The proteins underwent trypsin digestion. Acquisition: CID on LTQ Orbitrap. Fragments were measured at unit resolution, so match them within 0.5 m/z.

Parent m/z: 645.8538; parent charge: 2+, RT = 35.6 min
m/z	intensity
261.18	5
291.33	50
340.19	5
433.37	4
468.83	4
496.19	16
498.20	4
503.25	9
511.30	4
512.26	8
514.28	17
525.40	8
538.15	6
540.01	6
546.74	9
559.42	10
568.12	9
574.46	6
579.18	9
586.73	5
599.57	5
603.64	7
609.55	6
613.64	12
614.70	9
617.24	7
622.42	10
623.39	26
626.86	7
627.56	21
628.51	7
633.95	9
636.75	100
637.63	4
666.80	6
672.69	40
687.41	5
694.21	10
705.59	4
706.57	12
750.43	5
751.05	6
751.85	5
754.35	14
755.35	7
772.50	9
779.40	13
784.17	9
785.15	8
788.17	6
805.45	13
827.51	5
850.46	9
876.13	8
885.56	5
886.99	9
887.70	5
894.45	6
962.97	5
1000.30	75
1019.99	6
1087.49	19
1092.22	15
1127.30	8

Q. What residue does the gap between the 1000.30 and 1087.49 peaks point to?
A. Between the peaks lies a gap of 87.19, matching serine (S), for which the residue mass is 87.03.

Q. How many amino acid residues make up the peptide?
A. It contains 12 residues.

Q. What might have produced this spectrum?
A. VVEIAEM(ox)VLSGK
ID confidence: 99%

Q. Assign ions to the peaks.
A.
- 291.33: y3
- 503.25: y5
- 512.26: b5
- 546.74: y10++
- 623.39: b6-H2O
- 636.75: precursor-H2O++
- 779.40: y7
- 788.17: b7
- 850.46: y8
- 1000.30: b9
- 1087.49: b10

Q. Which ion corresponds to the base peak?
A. The peak at m/z 636.75 is assigned to precursor-H2O++, which represents the whole peptide after loss of water.

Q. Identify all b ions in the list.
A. b5, b7, b9 and b10.

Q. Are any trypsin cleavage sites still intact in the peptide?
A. Count: 0.

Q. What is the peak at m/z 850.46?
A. m/z 850.46 corresponds to y8, i.e. the last 8 residues (AEMVLSGK), charge 1+.